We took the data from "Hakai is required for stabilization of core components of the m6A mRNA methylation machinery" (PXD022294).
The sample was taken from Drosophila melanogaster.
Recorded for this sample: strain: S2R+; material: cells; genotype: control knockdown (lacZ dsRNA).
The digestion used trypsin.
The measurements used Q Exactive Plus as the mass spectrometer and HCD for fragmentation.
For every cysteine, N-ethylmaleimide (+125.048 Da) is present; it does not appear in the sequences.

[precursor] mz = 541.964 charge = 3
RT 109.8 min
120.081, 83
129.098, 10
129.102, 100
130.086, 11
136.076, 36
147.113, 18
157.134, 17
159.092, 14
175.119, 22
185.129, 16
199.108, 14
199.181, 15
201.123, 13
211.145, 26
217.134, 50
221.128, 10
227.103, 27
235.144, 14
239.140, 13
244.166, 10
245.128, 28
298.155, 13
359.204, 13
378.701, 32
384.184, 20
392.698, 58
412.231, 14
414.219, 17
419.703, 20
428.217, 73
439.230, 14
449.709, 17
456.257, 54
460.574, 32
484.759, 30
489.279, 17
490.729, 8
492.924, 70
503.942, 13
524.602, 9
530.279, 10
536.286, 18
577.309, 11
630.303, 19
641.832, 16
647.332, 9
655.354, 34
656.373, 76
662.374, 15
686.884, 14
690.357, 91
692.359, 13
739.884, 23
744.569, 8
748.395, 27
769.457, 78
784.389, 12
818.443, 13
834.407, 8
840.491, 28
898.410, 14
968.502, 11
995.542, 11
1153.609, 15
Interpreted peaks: immonium F at 120.081, y7 at 769.457, y6 at 656.373, b7^2+ at 428.217, b6^2+ at 392.698, y4 at 456.257, y12^2+ at 655.354, b8^2+ at 484.759, y8 at 840.491, y13^2+ at 748.395, y13-NH3^2+ at 739.884, y1 at 175.119, b7-NH3^2+ at 419.703, b6-NH3^2+ at 384.184, b5-NH3 at 630.303, precursor-NH3^3+ at 536.286, y9^2+ at 489.279, internal AL-CO at 157.134, internal AL at 185.129, immonium W at 159.092, y4-NH3 at 439.230, b2-NH3 at 298.155, y3 at 359.204, internal LS at 201.123, b6 at 784.389, b8 at 968.502, b5 at 647.332
Suggested sequence: KWFANHALLSPPSR
Estimated confidence: 99%
Other candidates: none close
Mods: none
Formula: C76H114N22O18
Calculated mass: 1622.8681 Da
Share of listed intensity explained: 49%
Cleavages seen: 9 of 13
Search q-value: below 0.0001
Protein match: Probable ubiquitin carboxyl-terminal hydrolase FAF (faf, P55824)
Stretches of unproven order: F3-N5, L9-S10, P12-S13